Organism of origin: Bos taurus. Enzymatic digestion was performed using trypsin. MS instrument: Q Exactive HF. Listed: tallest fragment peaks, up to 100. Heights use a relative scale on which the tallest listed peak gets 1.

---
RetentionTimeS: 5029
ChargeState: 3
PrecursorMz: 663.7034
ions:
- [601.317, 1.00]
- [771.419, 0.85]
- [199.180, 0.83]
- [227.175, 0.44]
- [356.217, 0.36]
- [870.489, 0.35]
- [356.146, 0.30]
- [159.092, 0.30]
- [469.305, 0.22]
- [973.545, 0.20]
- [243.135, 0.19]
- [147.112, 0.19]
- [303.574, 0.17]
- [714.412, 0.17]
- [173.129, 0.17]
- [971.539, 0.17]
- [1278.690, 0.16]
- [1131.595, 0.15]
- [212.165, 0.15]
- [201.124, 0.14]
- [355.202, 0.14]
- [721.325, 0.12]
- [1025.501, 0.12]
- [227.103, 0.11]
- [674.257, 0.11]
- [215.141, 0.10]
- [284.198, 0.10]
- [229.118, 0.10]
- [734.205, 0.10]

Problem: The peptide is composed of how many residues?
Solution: Length: 17 residues.

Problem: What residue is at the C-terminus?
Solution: Lysine, written K.

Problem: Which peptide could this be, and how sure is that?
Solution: ILELLYSWTVGLPEEVK
How sure: almost certain

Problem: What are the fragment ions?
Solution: 147.112 = y1 +K, 601.317 = y5, 771.419 = y7 +GL, 870.489 = y8 +V, 971.539 = y9 +T, 227.175 = b2 +IL, 356.217 = b3 +E, 469.305 = b4 +L, 199.180 = a2, 173.129 = int TV-CO, 201.124 = int TV, 215.141 = int LE-CO, 227.103 = int PE, 229.118 = int EV, 243.135 = int LE, 356.146 = int PEE, 159.092 = Imm-W